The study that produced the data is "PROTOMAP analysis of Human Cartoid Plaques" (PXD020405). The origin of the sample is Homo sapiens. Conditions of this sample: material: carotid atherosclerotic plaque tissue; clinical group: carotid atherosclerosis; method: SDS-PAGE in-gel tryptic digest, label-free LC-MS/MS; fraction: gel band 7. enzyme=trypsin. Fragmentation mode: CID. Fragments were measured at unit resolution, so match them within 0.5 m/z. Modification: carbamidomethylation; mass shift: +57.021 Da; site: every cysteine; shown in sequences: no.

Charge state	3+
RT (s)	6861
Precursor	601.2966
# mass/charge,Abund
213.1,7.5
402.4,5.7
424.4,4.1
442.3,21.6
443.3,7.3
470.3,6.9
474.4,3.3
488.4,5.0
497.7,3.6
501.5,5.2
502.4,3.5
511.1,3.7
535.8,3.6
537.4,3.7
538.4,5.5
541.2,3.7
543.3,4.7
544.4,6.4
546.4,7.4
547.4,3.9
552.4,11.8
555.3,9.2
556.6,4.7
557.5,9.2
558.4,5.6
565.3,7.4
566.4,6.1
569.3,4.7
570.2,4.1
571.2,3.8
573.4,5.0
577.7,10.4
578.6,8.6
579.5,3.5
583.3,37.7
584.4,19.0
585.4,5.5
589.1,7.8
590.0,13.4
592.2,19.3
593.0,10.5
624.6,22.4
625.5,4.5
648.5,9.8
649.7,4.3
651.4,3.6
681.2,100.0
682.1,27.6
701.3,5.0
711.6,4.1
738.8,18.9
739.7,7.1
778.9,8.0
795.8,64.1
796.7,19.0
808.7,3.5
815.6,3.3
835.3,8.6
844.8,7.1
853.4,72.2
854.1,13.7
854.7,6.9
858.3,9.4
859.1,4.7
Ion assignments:
402.4 y3+
501.5 y4+
648.5 y5+
546.4 y8++
624.6 y9++
681.2 y10++
738.8 y11++
795.8 y12++
853.4 y13++
213.1 b2+
442.3 b4+
555.3 b5+
577.7 b9++
651.4 b10++
443.3 b4+ isotope
649.7 y5+ isotope
Proposed peptide: PDNDIRPWCFVLNR
Certainty: 0.99
Alternative assignments: n/a
Formula: C80H120N24O22S
Mass error: -2.8 ppm
Cleavages seen: 9 of 13
Precursor neutral mass: 1800.868 Da
Termini: one end was not made by the enzyme
Residues the ladder does not order: P7-C9, L12-R14